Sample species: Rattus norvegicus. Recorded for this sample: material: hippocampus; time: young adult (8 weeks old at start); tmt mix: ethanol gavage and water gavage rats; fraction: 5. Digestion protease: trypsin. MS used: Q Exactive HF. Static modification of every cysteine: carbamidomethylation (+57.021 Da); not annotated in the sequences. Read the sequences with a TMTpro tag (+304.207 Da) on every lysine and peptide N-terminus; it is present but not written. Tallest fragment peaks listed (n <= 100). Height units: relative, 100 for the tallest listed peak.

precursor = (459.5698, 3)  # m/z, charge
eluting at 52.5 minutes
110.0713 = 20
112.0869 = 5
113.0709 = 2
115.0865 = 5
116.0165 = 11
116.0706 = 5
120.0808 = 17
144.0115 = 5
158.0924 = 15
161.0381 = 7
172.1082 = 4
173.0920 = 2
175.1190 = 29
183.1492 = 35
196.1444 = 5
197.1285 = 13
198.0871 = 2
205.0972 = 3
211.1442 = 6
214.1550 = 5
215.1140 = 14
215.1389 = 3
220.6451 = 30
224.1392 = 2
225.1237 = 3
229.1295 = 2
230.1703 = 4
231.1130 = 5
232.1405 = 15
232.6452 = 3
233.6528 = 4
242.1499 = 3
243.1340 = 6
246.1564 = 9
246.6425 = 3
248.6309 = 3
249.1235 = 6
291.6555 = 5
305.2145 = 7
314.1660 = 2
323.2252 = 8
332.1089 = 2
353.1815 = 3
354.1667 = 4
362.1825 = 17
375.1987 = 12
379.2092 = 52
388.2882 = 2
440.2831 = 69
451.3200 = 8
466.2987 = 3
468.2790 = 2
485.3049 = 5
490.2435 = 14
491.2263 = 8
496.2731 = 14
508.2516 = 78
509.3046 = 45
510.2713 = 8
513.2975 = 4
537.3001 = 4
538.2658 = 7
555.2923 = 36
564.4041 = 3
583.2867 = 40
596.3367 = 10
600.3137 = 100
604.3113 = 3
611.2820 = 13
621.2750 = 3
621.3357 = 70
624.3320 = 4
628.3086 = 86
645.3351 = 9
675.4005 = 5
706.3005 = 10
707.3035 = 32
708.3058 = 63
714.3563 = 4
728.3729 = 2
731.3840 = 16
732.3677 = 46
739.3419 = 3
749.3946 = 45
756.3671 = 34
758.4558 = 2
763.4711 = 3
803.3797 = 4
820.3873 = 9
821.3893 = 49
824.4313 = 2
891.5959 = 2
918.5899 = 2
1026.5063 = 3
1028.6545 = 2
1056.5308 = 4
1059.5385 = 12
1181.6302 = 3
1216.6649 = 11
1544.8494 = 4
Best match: CYQLEFGR
Chance of being right: 0.99
Mods: only the fixed ones
Calculated monoisotopic mass: 1375.6879 Da
Intensity explained: 49%
Cleavages seen: 6 of 7
From protein: Annexin (Anxa7, F7F6D1)
Location: 307-314
Neutral mass: 1375.688 Da
Peak labels:
a2	600.3137
b2	628.3086
y4	508.2516
y5	621.3357
y3	379.2092
y6-NH3	732.3677
y6	749.3946
b3	756.3671
y1	175.1190
y3-NH3	362.1825
Imm-F	120.0808
y6-H2O	731.3840
y2	232.1405
y1-NH3	158.0924
y2-NH3	215.1140
y4-H2O	490.2435
y6²⁺	375.1987
y4-NH3	491.2263
cleaved tag	305.2145
int LE	243.1340
Imm-R-NH3	112.0869
int QL-CO	214.1550
int LE-H2O	225.1237
int LE-CO	215.1389
y5-NH3	604.3113
int QL	242.1499
int FG	205.0972
b3-NH3	739.3419
a3	728.3729